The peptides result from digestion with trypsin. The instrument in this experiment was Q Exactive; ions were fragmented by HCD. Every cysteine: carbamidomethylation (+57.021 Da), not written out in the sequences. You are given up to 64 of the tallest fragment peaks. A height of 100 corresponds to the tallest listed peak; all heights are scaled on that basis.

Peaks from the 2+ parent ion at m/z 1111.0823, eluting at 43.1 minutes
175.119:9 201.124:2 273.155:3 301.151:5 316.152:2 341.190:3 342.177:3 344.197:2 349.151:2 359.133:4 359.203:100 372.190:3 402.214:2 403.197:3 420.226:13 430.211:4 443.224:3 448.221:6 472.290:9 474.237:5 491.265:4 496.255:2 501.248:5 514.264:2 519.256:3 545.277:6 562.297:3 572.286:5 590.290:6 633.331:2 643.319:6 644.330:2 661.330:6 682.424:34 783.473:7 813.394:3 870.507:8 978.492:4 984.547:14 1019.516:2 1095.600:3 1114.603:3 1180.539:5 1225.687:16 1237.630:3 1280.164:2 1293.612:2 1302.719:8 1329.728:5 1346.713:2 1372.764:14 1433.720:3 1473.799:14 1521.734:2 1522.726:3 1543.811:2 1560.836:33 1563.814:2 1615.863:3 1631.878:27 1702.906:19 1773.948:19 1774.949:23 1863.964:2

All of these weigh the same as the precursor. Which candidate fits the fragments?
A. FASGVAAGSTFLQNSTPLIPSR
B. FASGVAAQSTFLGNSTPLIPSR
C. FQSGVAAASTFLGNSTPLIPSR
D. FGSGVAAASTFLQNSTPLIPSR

Choice D (FGSGVAAASTFLQNSTPLIPSR). Ion matches (b and y): 13 for A, 8 for B, 14 for C and 20 for D.

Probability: 0.99
Peak identities:
y1 175.119
internal-GSGV 301.151
y3-H2O 341.190
y3-NH3 342.177
b4 349.151
y3 359.203
a5 420.226
b5-H2O 430.211
internal-LQNS 443.224
b5 448.221
y4 472.290
a6 491.265
b6-H2O 501.248
b6 519.256
a7 562.297
b7-H2O 572.286
b7 590.290
a8 633.331
b8-H2O 643.319
b8 661.330
y6 682.424
y7 783.473
y8 870.507
y9 984.547
y11 1225.687
b13 1237.630
y12 1372.764
y13 1473.799
b16-H2O 1521.734
b16-NH3 1522.726
y14-NH3 1543.811
y14 1560.836
y15 1631.878
y16 1702.906
y17 1773.948
y17 13C 1774.949